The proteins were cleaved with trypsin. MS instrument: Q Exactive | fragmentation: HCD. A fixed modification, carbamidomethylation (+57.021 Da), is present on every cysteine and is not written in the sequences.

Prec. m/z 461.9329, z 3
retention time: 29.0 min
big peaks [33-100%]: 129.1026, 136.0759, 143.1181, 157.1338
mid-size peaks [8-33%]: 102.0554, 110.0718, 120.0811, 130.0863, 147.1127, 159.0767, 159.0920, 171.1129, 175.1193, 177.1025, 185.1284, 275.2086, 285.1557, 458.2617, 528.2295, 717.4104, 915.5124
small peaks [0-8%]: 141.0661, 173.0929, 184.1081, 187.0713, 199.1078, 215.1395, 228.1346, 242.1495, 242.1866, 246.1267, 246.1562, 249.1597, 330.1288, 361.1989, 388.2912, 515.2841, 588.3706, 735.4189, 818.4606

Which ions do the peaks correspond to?
- 147.1127: y1
- 275.2086: y2
- 388.2912: y3
- 588.3706: y5
- 717.4104: y6
- 818.4606: y7
- 915.5124: y8
- 458.2617: y8++
- 515.2841: y9++
- 185.1284: b2
- 242.1495: b3
- 129.1026: y1-H2O
- 130.0863: y1-NH3
- 157.1338: a2
- 285.1557: int(GLN)
- 330.1288: int(EAE)
- 528.2295: int(PTEAE)
- 102.0554: imm. E

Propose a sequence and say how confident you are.
ALGLNPTEAEIKK - almost certain

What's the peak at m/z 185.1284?
Ion b2 is the peak at m/z 185.1284: the first 2 residues (AL), charge 1+.